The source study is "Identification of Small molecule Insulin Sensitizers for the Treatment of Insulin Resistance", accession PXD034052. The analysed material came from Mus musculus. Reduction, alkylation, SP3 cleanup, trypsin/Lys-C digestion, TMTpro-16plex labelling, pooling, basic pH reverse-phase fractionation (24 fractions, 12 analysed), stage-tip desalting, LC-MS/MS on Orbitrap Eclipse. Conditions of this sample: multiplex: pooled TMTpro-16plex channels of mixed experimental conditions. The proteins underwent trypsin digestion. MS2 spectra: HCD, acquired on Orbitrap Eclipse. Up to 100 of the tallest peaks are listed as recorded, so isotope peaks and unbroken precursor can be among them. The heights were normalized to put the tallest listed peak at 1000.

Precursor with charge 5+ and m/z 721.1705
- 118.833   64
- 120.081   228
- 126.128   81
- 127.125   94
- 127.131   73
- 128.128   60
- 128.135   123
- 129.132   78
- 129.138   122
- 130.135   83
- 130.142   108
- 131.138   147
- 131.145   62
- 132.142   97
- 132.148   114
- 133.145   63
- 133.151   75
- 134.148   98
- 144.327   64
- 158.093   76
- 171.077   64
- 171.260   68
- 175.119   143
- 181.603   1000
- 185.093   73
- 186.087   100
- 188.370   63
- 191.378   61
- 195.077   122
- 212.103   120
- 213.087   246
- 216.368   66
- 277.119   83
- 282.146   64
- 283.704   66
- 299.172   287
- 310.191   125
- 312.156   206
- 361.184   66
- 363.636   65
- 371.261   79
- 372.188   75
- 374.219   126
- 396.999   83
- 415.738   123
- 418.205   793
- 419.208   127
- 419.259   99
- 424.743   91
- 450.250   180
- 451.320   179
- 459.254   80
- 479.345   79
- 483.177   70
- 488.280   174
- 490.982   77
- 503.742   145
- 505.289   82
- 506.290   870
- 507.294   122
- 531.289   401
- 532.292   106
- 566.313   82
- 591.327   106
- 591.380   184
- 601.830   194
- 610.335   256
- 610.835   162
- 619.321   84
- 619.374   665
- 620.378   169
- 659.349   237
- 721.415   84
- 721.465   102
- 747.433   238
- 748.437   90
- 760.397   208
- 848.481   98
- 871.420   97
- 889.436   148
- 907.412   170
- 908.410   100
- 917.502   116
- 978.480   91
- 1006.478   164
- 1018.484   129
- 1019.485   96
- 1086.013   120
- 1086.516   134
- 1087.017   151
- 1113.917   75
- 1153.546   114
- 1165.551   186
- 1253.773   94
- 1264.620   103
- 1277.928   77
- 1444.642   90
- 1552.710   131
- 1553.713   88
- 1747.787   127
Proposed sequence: [TMTpro]-GGSIQTSVNALVPDVLGHC[Carbamidomethyl]QVFEETQIGGER (0.99)
Modified residues: a TMTpro tag on the N-terminus and carbamidomethylation on C19 | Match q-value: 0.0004 | Source protein: T-complex protein 1 subunit eta (Cct7, P80313) | Residues: 327-357 | Order not shown by the fragments: G1-G2, S7-V12, P13-H18, C19-Q20, G29-E30
Interpreted peaks: 506.290 (b3); 418.205 (y4); 619.374 (b4); 531.289 (y5); 299.172 (int. NAL); 213.087 (int. PD); 747.433 (b5); 659.349 (y6); 120.081 (immonium F); 760.397 (y7); 312.156 (int. VPD); 1165.551 (y10); 591.380 (a4); 488.280 (b3-18); 620.378 (b4 iso1); 1087.017 (y19^2+ iso2); 889.436 (y8); 131.138 (tag reporter); 175.119 (y1); 1086.516 (y19^2+ iso1); 1552.710 (y13); 1018.484 (y9); 419.208 (y4 iso1); 128.135 (tag reporter); 129.138 (tag reporter); 507.294 (b3 iso1); 1086.013 (y19^2+); 917.502 (b7-18); 132.148 (tag reporter); 130.142 (tag reporter); 532.292 (y5 iso1); 1264.620 (y11); 186.087 (int. NA); 419.259 (b2); 134.148 (tag reporter); 848.481 (b6); 132.142 (tag reporter); 871.420 (y8-18); 1019.485 (y9 iso1); 127.125 (tag reporter); 748.437 (b5 iso1); 1553.713 (y13 iso1); 619.321 (int. PDVLGH); 277.119 (int. FE); 130.135 (tag reporter); 126.128 (tag reporter); 129.132 (tag reporter); 158.093 (y1-17); 372.188 (y7-17^2+); 133.151 (tag reporter); 185.093 (int. PD-28); 127.131 (tag reporter); 483.177 (int. GHC[Carbamidomethyl]Q); 361.184 (y3); 133.145 (tag reporter); 131.145 (tag reporter); 128.128 (tag reporter)